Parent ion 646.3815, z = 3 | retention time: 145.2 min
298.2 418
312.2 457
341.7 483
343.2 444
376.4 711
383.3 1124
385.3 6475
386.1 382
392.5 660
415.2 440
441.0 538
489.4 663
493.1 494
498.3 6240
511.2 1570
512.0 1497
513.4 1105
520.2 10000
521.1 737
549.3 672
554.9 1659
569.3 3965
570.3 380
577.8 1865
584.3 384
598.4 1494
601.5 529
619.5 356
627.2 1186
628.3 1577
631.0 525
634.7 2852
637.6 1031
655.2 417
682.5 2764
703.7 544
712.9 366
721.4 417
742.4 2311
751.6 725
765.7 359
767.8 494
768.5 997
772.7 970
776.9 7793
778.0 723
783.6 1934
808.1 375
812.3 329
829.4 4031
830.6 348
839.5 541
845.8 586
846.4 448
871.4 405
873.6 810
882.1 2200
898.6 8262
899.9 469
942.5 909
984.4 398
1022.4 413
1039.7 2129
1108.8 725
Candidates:
1) [TMT6plex]-LLILTDPLSDNQPIR (confident, 99%)
Modified residues: a TMT 6/10/11-plex tag on the N-terminus
Theoretical neutral mass: 1936.1196 Da
Share of listed intensity explained: 67%
From protein: Small ribosomal subunit protein uS2 (PAPYR_6278, A0ABQ8UFG5)
Protein's organism: Paratrimastix pyriformis
Observed mass: 1936.123 Da
Stretches of unproven order: D10-N11, P13-I14
Annotated peaks:
520.2 → y9++
898.6 → b6
776.9 → b12++
385.3 → y3
498.3 → b7++
829.4 → y7
682.5 → b4
742.4 → y6
882.1 → b14++
1039.7 → y9
783.6 → b5
577.8 → y10++
554.9 → b8++
628.3 → y11++
598.4 → b9++
513.4 → y4
942.5 → y8
1108.8 → b8
343.2 → b1
415.2 → y7++
386.1 → y3 isotope
765.7 → b5-H2O
830.6 → y7 isotope

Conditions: Species: Paratrimastix pyriformis. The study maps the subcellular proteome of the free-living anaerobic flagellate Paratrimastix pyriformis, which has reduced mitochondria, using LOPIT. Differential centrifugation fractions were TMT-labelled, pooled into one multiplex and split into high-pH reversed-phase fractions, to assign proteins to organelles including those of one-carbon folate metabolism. Recorded for this sample: material: cells; tmt channels: differential centrifugation subcellular fractions (LOPIT). Proteolysis: trypsin. Instrument: Orbitrap Fusion, CID. The fragment scans are low resolution (about ±0.5 m/z).